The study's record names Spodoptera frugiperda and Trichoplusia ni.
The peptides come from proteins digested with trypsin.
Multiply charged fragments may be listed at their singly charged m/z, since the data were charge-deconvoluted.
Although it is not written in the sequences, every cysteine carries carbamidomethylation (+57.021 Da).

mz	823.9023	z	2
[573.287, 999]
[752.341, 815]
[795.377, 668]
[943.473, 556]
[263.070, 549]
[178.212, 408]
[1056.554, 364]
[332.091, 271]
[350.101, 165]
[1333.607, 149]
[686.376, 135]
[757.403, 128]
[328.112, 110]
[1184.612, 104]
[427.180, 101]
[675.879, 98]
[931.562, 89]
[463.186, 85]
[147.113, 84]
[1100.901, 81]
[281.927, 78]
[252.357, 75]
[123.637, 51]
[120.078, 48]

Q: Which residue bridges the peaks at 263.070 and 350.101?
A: They sit 87.031 apart, and that matches serine (S) (residue mass 87.032).

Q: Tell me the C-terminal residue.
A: The residue is lysine (K).

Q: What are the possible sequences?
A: M[+15.9949]N[+0.9840]SIQLGEALPDDVK
Chance of being right: 99%

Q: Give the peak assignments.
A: y1 = 147.113 | b2 = 263.070 | int PDD = 328.112 | b3-H2O = 332.091 | b3 = 350.101 | int PDDV = 427.180 | b4 = 463.186 | y5 = 573.287 | y6 = 686.376 | y7 = 757.403 | y9 = 943.473 | y10 = 1056.554 | y11 = 1184.612

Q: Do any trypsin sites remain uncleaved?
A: Zero missed sites.

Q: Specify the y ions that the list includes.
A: y1, y5, y6, y7, y9, y10 and y11.

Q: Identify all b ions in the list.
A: b2, b3 and b4.